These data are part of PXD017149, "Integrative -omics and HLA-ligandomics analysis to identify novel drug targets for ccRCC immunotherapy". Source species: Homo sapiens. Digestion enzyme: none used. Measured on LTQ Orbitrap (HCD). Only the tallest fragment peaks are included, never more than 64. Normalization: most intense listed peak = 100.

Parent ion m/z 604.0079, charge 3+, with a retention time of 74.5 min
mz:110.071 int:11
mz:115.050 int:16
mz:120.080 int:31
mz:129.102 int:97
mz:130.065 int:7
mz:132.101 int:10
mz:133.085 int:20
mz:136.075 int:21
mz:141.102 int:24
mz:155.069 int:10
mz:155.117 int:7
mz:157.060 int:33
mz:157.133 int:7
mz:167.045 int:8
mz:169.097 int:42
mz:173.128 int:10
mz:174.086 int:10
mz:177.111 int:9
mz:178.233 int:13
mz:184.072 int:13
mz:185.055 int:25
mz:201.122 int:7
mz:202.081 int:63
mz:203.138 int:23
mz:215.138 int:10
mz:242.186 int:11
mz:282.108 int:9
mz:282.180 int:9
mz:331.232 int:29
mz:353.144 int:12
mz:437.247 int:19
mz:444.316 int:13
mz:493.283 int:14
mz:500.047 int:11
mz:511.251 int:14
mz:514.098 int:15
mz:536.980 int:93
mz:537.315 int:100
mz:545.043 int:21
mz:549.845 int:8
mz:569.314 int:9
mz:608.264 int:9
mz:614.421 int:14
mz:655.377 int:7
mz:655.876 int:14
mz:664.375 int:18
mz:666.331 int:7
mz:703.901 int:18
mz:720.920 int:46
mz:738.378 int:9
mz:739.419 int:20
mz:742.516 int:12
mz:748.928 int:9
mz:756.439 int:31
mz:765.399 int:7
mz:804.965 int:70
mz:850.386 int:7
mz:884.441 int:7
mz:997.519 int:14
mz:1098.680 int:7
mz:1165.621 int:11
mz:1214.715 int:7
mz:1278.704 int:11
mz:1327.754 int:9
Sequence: SNPALNDNLEKGLLKAL (confidence 99%)
Formula: C79H136N22O26
Mass error: +1.2 ppm
Cleavages seen: 11 of 16
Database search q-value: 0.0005
Protein's organism: Homo sapiens
Measured neutral mass: 1809.002 Da
Assigned peaks:
mz:110.071 int:11 = unknown
mz:115.050 int:16 = unknown
mz:120.080 int:31 = unknown
mz:129.102 int:97 = unknown
mz:130.065 int:7 = unknown
mz:132.101 int:10 = y1
mz:133.085 int:20 = unknown
mz:136.075 int:21 = unknown
mz:141.102 int:24 = unknown
mz:155.069 int:10 = unknown
mz:155.117 int:7 = unknown
mz:157.060 int:33 = unknown
mz:157.133 int:7 = unknown
mz:167.045 int:8 = unknown
mz:169.097 int:42 = unknown
mz:173.128 int:10 = unknown
mz:174.086 int:10 = a2
mz:177.111 int:9 = unknown
mz:178.233 int:13 = unknown
mz:184.072 int:13 = b2-H2O
mz:185.055 int:25 = b2-NH3
mz:201.122 int:7 = unknown
mz:202.081 int:63 = b2
mz:203.138 int:23 = y2
mz:215.138 int:10 = unknown
mz:242.186 int:11 = unknown
mz:282.108 int:9 = b3-NH3
mz:282.180 int:9 = int(PAL)
mz:331.232 int:29 = y3
mz:353.144 int:12 = b4-NH3
mz:437.247 int:19 = unknown
mz:444.316 int:13 = y4
mz:493.283 int:14 = unknown
mz:500.047 int:11 = unknown
mz:511.251 int:14 = int(PALND)
mz:514.098 int:15 = unknown
mz:536.980 int:93 = y15+++
mz:537.315 int:100 = y15+++ iso1
mz:545.043 int:21 = unknown
mz:549.845 int:8 = y10++
mz:569.314 int:9 = unknown
mz:608.264 int:9 = unknown
mz:614.421 int:14 = y6
mz:655.377 int:7 = y12-H2O++
mz:655.876 int:14 = unknown
mz:664.375 int:18 = y12++
mz:666.331 int:7 = unknown
mz:703.901 int:18 = unknown
mz:720.920 int:46 = y13++
mz:738.378 int:9 = unknown
mz:739.419 int:20 = unknown
mz:742.516 int:12 = y7
mz:748.928 int:9 = unknown
mz:756.439 int:31 = y14++
mz:765.399 int:7 = unknown
mz:804.965 int:70 = y15++
mz:850.386 int:7 = unknown
mz:884.441 int:7 = unknown
mz:997.519 int:14 = unknown
mz:1098.680 int:7 = y10
mz:1165.621 int:11 = unknown
mz:1214.715 int:7 = unknown
mz:1278.704 int:11 = unknown
mz:1327.754 int:9 = y12